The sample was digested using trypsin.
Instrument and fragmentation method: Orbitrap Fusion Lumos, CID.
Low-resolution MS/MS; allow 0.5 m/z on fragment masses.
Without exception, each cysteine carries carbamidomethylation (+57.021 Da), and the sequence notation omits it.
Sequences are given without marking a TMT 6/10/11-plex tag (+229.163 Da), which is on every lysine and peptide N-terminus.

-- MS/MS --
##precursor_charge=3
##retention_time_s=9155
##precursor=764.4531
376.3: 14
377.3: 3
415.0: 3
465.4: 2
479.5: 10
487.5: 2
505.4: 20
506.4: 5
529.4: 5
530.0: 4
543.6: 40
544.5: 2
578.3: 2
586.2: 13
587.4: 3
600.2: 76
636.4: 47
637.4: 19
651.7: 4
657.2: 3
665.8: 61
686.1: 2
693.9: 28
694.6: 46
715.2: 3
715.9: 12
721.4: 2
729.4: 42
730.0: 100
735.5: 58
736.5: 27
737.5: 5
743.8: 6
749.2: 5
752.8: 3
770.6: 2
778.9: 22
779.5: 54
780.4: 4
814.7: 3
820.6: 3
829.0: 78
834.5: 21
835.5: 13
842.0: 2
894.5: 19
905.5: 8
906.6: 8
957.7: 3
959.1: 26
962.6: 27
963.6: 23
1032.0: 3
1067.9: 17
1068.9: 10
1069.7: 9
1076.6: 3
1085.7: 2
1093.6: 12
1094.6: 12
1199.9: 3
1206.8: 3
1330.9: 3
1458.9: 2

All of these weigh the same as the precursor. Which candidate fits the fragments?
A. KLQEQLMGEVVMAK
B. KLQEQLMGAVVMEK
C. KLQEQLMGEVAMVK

Answer: B (KLQEQLMGAVVMEK). Matched ions (b and y): 16 for A, 22 for B and 15 for C.

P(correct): 99%
Assigned peaks:
y1 376.3
y2 505.4
y3 636.4
y4 735.5
y5 834.5
y6 905.5
y7 962.6
y8 1093.6
y9 1206.8
b3^2 415.0
b4 957.7
b4^2 479.5
b5 1085.7
b5^2 543.6
b6^2 600.2
b7^2 665.8
b8^2 693.9
b9^2 729.4
b10^2 778.9
b11^2 829.0
b12^2 894.5
y8-NH3 1076.6
y1 13C 377.3
y2 13C 506.4
y3 13C 637.4
y4 13C 736.5
y5 13C 835.5